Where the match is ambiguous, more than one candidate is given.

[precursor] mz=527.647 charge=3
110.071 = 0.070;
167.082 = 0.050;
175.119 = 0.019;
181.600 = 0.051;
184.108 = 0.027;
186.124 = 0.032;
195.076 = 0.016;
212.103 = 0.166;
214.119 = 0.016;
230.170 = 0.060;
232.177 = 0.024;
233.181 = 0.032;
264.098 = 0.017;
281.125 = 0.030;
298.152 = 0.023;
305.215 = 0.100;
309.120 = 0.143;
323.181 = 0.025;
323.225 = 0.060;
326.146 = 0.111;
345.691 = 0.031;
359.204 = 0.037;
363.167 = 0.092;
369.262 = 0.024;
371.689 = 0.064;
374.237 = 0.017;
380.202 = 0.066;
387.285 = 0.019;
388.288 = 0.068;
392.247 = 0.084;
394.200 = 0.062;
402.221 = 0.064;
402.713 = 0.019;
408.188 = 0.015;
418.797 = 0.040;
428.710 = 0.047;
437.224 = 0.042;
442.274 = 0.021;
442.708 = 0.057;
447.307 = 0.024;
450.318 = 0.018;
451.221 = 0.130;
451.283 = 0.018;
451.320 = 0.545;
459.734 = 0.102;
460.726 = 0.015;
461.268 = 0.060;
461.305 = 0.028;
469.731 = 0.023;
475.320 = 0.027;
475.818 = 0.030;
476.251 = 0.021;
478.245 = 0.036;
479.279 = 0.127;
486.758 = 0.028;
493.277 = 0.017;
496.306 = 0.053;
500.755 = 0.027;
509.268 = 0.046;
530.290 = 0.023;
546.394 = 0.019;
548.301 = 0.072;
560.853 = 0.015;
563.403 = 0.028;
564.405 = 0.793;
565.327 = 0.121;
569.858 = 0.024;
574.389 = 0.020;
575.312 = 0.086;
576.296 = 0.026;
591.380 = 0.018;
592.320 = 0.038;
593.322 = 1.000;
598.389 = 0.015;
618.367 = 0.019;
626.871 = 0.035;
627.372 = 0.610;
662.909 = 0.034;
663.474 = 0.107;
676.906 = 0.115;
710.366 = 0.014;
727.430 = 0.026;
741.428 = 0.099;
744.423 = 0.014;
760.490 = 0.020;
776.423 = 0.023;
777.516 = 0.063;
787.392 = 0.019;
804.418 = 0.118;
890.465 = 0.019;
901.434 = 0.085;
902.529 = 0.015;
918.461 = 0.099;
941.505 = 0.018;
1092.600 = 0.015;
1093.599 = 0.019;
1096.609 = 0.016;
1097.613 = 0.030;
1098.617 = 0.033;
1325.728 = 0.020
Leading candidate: [TMTpro]-SSNPNNVLK[TMTpro]
Probability correct: 99%
Mods: a TMTpro tag on the N-terminus and a TMTpro tag on K9
Molecular formula: C56[13C]14H119N15[15N]4O21
Calculated monoisotopic mass: 1579.9179 Da
Share of listed intensity explained: 53%
Bond coverage: 7 of 8
Organism: Mus musculus
Precursor neutral mass: 1579.919 Da
Fragment ions: 184.11 is int NP-CO; 186.12 is int NV-CO; 212.10 is int NP; 214.12 is int NV; 305.22 is intact tag; 326.15 is int NPN; 392.25 is b1; 451.28 is a2; 451.32 is y1; 461.27 is b2-H2O; 479.28 is b2; 546.39 is y2-H2O; 564.41 is y2; 565.33 is a3; 575.31 is b3-H2O; 576.30 is b3-NH3; 593.32 is b3; 663.47 is y3; 760.49 is y4-NH3; 776.42 is a5; 777.52 is y4; 787.39 is b5-NH3; 804.42 is b5; 890.47 is a6; 901.43 is b6-NH3; 918.46 is b6

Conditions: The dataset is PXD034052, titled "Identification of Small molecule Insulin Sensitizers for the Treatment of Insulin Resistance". The specimen is from Mus musculus. Experimental condition: multiplex: pooled TMTpro-16plex channels of mixed experimental conditions. The digestion used trypsin. Fragmentation was carried out by HCD, with Orbitrap Eclipse as the instrument.